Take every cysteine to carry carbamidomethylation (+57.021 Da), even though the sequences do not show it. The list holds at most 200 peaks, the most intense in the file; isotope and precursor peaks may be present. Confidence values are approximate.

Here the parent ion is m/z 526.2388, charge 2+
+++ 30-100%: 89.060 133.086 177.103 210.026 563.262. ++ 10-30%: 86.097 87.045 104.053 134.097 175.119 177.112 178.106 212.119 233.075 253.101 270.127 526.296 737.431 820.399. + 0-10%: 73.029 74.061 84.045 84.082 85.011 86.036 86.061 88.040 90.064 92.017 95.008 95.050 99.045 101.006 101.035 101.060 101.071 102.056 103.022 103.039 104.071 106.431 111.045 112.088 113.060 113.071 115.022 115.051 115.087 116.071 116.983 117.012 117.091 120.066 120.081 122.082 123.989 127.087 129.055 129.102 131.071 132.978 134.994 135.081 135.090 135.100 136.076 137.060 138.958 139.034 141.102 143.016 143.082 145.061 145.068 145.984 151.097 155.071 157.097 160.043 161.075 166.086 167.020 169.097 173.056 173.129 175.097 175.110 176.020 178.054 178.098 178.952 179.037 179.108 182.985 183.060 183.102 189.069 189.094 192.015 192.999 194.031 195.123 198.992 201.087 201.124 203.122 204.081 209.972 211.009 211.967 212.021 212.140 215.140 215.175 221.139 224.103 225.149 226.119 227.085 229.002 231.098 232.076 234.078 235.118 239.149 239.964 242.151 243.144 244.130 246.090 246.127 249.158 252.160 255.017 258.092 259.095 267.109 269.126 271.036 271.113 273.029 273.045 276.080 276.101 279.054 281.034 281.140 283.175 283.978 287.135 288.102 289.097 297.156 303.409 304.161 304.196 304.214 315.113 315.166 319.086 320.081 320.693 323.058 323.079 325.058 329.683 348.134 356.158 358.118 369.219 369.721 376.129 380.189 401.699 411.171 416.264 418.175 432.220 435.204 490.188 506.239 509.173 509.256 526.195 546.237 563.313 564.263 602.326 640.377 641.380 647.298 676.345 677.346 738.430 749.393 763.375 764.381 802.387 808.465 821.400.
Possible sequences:
1) (carb)-GMGSIGAMER [good]
Modifications: carbamylation on the N-terminus
Calculated mass: 1050.4586 Da
Share of listed intensity explained: 20%
Cleavages seen: 9 of 9
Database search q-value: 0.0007
Protein: Inosine-5'-monophosphate dehydrogenase (guaB, A0A0S4KYN7)
Location: 386-395
Measured neutral mass: 1050.463 Da
Residues the ladder does not order: none
Peak annotations:
mz,ion
563.262,y5
104.053,immonium M
86.097,immonium L/I
820.399,y8
175.119,y1
676.345,y6
358.118,b4-H2O
289.097,b3
232.076,b2
763.375,y7
564.263,y5 M+1
506.239,y4
802.387,y8-H2O
376.129,b4
821.400,y8 M+1
287.135,y2-NH3
276.101,MGS internal
258.092,MGS-H2O internal
204.081,a2
435.204,y3
677.346,y6 M+1
84.045,immonium E-H2O
102.056,immonium E
304.161,y2
764.381,y7 M+1
418.175,y3-NH3
348.134,a4
101.035,b1
315.166,GSIG internal
112.088,immonium R-NH3
546.237,b6
401.699,y8-H2O 2+
242.151,IGA internal

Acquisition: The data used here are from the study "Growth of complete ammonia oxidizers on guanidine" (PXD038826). Organism of origin: Candidatus Nitrospira inopinata. Protease for the digest: trypsin. Spectra from Q Exactive HF, fragmentation method HCD.